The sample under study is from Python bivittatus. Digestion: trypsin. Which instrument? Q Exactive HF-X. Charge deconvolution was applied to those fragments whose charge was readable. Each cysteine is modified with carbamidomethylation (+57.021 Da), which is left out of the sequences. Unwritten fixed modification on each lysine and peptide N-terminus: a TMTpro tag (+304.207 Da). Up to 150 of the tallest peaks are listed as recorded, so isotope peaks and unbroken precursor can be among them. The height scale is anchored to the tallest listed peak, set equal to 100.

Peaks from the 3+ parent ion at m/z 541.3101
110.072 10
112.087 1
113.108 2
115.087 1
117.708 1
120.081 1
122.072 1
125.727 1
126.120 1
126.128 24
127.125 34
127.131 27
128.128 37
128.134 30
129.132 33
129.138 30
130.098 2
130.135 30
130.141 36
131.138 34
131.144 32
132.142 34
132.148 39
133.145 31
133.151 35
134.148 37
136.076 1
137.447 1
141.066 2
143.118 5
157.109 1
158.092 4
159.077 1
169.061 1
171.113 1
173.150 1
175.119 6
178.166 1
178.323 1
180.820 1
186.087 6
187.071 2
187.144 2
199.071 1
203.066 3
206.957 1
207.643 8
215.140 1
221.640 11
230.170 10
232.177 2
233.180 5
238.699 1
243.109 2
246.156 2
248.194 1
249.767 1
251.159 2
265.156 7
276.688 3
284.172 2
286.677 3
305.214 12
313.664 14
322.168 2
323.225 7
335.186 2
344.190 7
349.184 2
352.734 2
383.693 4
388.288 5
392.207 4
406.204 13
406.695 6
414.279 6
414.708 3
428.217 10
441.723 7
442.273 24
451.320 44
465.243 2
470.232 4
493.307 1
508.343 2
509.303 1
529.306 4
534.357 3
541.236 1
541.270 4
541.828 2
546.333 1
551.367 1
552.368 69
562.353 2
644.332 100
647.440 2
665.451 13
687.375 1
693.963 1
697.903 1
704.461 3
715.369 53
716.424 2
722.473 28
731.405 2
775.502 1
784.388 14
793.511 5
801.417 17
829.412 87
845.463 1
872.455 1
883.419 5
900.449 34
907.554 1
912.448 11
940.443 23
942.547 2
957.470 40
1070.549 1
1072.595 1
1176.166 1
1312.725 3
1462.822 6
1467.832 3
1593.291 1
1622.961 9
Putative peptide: HSDANAGLTK
Certainty: 99%
Chemical formula: C57[13C]14H118N16[15N]4O22 | Calculated monoisotopic mass: 1620.9081 Da | Matched intensity: 87% | Bond coverage: 9 of 9 | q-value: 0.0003 | Protein: Cytoskeleton-associated protein 5 isoform X1 (CKAP5, A0A9F5IZQ9) | Organism: Python bivittatus | Order not fixed by the main ion series: none
Identified fragments:
451.320: y1+
552.368: y2+
276.688: y2++
665.451: y3+
722.473: y4+
793.511: y5+
907.554: y6+
442.273: b1+
221.640: b1++
529.306: b2+
265.156: b2++
644.332: b3+
715.369: b4+
829.412: b5+
900.449: b6+
957.470: b7+
1070.549: b8+
534.357: y2-H2O+
647.440: y3-H2O+
704.461: y4-H2O+
352.734: y4-H2O++
775.502: y5-H2O+
313.664: b3-H2O++
349.184: b4-H2O++
406.204: b5-H2O++
406.695: b5-NH3++
883.419: b6-NH3+
441.723: b6-H2O++
940.443: b7-NH3+
470.232: b7-H2O++
414.279: a1+
687.375: a4+
801.417: a5+
872.455: a6+
143.118: int(GL-CO)
158.092: int(AN-CO)
159.077: int(DA-CO)
171.113: int(GL)
186.087: int(AN)
187.071: int(DA)
187.144: int(LT-CO)
203.066: int(SD)
215.140: int(LT)
243.109: int(NAG)
110.072: H immonium
305.214: cleaved tag
126.120: reporter
126.128: reporter
127.125: reporter
127.131: reporter
128.128: reporter
128.134: reporter
129.132: reporter
129.138: reporter
130.135: reporter
130.141: reporter
131.138: reporter
131.144: reporter
132.142: reporter
132.148: reporter
133.145: reporter
133.151: reporter
134.148: reporter